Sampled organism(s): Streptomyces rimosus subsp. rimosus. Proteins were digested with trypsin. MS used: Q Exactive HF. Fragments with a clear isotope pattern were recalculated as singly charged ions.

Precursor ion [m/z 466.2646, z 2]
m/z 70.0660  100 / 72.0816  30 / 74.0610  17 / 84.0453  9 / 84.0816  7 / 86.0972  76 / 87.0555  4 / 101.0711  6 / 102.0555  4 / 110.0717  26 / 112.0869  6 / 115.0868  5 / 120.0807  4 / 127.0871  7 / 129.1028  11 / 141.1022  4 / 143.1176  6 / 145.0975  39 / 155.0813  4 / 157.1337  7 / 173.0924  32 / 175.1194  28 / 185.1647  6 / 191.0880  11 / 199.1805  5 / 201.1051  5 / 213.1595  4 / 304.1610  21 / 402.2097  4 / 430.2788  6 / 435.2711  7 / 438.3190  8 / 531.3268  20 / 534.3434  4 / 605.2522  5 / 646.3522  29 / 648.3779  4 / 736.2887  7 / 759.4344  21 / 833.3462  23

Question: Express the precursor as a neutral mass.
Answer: 930.515 Da, which is the difference m/z − 1.00728 multiplied by 2.

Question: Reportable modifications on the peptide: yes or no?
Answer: The answer is no.

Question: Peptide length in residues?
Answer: The peptide has 9 residues.

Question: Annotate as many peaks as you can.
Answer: 86.0972 imm. L/I, 145.0975 a2, 173.0924 b2, 646.3522 y6, 175.1194 y1, 759.4344 y7, 531.3268 y5, 74.0610 a1, 112.0869 imm. R-NH3, 430.2788 y4, 155.0813 b2-H2O

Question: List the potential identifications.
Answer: TALDTAIAR (99%)

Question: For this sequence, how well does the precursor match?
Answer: m/z calculated: 466.2640. Resulting error: +1.3 ppm.

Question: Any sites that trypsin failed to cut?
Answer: No, none.

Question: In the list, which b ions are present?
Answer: b2.